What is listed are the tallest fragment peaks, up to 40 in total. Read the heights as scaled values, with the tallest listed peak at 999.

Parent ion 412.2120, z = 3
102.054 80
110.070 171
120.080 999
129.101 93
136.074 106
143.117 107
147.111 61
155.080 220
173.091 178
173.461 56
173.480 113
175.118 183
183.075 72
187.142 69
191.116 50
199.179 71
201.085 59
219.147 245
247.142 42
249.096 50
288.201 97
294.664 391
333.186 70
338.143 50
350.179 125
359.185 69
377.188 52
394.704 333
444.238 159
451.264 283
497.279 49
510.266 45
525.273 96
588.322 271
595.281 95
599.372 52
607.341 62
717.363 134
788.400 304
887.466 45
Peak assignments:
mz,ion
175.118,y1
288.201,y2
451.264,y3
588.322,y4
294.664,y4 2+
717.363,y5
359.185,y5 2+
788.400,y6
394.704,y6 2+
887.466,y7
444.238,y7 2+
201.085,b2
350.179,y5-H2O 2+
183.075,b2-H2O
102.054,a1
173.091,a2
219.147,int. FV-CO
247.142,int. FV
338.143,int. AEH
110.070,imm(H)
120.080,imm(F)
136.074,imm(Y)
Top hit: EAFVAEHYLR (0.99)
Backbone bonds with an ion: 8 of 9
Precursor neutral mass: 1233.614 Da

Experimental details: Species: Labeo rohita. The digesting enzyme was trypsin. Fragment spectra were generated by HCD and measured on Orbitrap Fusion.